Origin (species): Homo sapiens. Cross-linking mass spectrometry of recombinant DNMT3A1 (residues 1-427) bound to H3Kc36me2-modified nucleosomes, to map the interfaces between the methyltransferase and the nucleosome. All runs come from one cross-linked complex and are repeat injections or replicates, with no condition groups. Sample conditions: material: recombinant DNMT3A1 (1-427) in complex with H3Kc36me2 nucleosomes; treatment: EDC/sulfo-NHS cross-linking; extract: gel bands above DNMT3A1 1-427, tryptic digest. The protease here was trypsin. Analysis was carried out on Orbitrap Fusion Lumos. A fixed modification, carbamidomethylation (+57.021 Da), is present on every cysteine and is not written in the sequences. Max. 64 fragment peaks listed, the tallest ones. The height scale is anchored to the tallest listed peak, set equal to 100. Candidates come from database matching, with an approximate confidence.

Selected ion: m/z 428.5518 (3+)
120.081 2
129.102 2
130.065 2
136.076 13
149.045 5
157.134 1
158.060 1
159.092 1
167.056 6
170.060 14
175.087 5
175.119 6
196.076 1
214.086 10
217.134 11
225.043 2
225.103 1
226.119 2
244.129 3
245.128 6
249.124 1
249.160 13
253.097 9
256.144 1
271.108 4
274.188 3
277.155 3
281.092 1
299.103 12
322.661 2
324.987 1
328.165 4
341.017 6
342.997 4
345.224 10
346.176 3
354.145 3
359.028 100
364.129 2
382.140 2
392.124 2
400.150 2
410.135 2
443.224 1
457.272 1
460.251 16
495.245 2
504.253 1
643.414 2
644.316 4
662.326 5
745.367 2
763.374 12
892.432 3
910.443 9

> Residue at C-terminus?
It is arginine (R).

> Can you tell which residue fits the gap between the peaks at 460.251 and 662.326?
Here the gap is 202.075, a match for tryptophan (W) with oxidation with its residue mass of 202.074.

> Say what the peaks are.
y1	175.119
y2	274.188
y3	345.224
y4	460.251
y5	662.326
y6	763.374
y7	910.443
y8++	504.253
b2	277.155
y4-NH3	443.224
y5-H2O	644.316
y5-H2O++	322.661
y6-H2O	745.367
y7-H2O	892.432
y8-H2O++	495.245
a2	249.160
int(PFT-H2O)	328.165
int(PFT)	346.176
imm F	120.081
imm Y	136.076
imm W	159.092

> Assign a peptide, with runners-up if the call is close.
LYPFTW(ox)DAVR
How sure: 0.90

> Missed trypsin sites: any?
No site was missed.